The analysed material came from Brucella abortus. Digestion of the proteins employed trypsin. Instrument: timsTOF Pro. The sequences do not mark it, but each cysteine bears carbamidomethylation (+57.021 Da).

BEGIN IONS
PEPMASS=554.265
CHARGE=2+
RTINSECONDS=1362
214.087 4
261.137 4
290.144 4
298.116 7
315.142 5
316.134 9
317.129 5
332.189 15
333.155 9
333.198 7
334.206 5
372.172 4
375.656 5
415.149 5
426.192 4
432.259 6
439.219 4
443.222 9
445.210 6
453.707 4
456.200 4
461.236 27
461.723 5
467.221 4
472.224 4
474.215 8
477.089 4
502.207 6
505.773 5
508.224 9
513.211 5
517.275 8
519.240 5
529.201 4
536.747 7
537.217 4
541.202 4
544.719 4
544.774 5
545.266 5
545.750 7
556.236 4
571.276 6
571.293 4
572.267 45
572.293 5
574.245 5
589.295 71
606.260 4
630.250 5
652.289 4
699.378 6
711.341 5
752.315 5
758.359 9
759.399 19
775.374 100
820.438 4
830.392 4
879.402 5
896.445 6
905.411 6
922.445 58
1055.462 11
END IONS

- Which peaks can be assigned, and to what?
  332.189 y3 +NAK | 461.236 y4 +E | 589.295 y5 +Q | 775.374 y6 +W | 922.445 y7 +F | 461.723 y7(2+) | 333.155 b3 +GQF | 519.240 b4 +W | 443.222 y4-H2O | 571.276 y5-H2O | 572.267 y5-NH3 | 758.359 y6-NH3 | 905.411 y7-NH3 | 315.142 b3-H2O | 316.134 b3-NH3 | 502.207 b4-NH3 | 545.266 precursor-H2O(2+) | 545.750 precursor-NH3(2+)

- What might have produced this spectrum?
  GQFWQENAK
Chance of being right: 99%